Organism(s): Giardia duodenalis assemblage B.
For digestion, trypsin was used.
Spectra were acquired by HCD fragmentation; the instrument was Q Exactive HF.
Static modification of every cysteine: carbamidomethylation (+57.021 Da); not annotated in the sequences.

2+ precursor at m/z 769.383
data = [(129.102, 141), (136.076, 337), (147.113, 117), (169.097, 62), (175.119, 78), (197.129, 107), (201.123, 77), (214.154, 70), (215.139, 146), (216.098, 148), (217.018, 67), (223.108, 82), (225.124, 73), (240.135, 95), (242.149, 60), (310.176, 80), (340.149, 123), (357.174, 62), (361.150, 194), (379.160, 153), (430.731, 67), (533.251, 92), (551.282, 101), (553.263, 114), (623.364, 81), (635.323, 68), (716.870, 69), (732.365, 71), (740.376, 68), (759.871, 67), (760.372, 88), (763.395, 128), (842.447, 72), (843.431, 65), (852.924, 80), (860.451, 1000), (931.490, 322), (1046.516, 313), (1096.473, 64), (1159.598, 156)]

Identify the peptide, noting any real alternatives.
YSQLDAPPINEYK 99%

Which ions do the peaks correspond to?
* 129.10 = y1-H2O
* 136.08 = Imm-Y
* 147.11 = y1
* 169.10 = int. AP
* 214.15 = int. QL-CO
* 216.10 = int. SQ
* 223.11 = a2
* 242.15 = int. QL
* 310.18 = y2
* 357.17 = int. QLD
* 361.15 = b3-H2O
* 379.16 = b3
* 430.73 = y7^2
* 551.28 = int. PPINE
* 553.26 = y4
* 635.32 = y11-H2O^2
* 760.37 = parent-H2O^2
* 763.40 = y6
* 842.45 = y7-H2O
* 843.43 = y7-NH3
* 860.45 = y7
* 931.49 = y8
* 1046.52 = y9
* 1159.60 = y10

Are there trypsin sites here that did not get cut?
Missed cleavages: none.

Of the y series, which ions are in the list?
y1, y2, y4, y6, y7, y8, y9 and y10.

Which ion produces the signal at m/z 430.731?
That's y7^2 at m/z 430.731, in other words the last 7 residues (PPINEYK), charge 2+.

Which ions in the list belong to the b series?
b3.